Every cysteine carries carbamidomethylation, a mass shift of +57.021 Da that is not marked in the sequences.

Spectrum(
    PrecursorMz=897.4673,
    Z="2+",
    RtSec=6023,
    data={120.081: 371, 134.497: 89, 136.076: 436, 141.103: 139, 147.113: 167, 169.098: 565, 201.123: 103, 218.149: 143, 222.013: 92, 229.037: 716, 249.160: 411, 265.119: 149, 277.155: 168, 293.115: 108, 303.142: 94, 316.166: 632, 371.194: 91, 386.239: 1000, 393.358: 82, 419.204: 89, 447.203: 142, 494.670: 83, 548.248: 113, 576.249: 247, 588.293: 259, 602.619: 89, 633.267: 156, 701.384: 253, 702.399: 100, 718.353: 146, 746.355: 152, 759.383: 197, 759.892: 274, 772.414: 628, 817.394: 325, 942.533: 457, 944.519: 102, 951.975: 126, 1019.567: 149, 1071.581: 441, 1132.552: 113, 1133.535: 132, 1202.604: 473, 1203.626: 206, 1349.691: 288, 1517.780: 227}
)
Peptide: LYPAFMEGIALSDPAAK [highly likely, 90%]
Calculated monoisotopic mass: 1792.9070 Da
Precursor mass error: +7.3 ppm
Intensity explained: 69%
Backbone bonds with an ion: 11 of 16
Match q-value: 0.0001
From protein: Active breakpoint cluster region-related protein (ABR, Q12979)
Taxon: Homo sapiens
Stretches of unproven order: L1-Y2, P3-A4, G8-I9, S12-D13, P14-A15
Matched peaks: imm F at 120.081, imm Y at 136.076, internal PA-CO at 141.103, y1 at 147.113, internal PA at 169.098, y2-NH3 at 201.123, y2 at 218.149, a2 at 249.160, b2 at 277.155, internal PAF at 316.166, internal EGIA at 371.194, y4 at 386.239, internal PAFM at 447.203, internal PAFME at 576.249, y6 at 588.293, internal PAFMEG at 633.267, y7 at 701.384, y15^2 at 759.383, y8 at 772.414, y10 at 942.533, y11 at 1071.581, y12 at 1202.604, y13 at 1349.691, y15 at 1517.780

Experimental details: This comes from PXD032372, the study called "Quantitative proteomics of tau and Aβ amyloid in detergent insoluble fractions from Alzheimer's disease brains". The sample was sourced from Homo sapiens. enzyme=trypsin. Fragmentation: HCD; instrument: Orbitrap Eclipse.